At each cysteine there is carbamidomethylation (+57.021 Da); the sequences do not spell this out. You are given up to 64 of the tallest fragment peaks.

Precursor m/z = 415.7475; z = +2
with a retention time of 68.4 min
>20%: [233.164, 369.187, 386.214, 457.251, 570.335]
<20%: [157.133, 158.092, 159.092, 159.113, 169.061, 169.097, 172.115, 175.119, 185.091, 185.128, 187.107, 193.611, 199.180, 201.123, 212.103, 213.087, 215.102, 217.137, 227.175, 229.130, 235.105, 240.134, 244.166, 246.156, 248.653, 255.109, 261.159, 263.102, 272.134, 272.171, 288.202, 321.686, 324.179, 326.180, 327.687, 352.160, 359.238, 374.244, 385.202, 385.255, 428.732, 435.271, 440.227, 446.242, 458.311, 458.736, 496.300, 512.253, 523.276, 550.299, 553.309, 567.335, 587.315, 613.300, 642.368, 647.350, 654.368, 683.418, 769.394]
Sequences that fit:
#1 FILAPNR | confident, 99%
Bond coverage: 5 of 6
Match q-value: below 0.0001
Source protein: Mechanosensitive ion channel family protein (SPO1871, Q5LS97)
Measured neutral mass: 829.480 Da
Order not fixed by the main ion series: P5-N6
Peak labels: int LA-CO = 157.133 | y1-NH3 = 158.092 | int AP = 169.097 | y1 = 175.119 | int LA = 185.128 | int IL-CO = 199.180 | int PN = 212.103 | int IL = 227.175 | y4^2 = 229.130 | a2 = 233.164 | b2 = 261.159 | y2-NH3 = 272.134 | y3-NH3 = 369.187 | b3 = 374.244 | y3 = 386.214 | y4-NH3 = 440.227 | y4 = 457.251 | y5-NH3 = 553.309 | y5 = 570.335 | y6 = 683.418
Probable co-eluting peptide: AASVFDSAHLAR [z=3] - y2 = 246.156 | y3 = 359.238 | y4 = 496.300 | y5 = 567.335 | y6 = 654.368 | y7 = 769.394

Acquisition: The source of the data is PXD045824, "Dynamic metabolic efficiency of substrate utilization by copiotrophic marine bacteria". The study covers Alteromonas macleodii and Ruegeria pomeroyi DSS-3. Conditions of this sample: strain: DSS-3; material: cells; medium: acetate. The proteins underwent trypsin digestion. MS instrument: Orbitrap Fusion.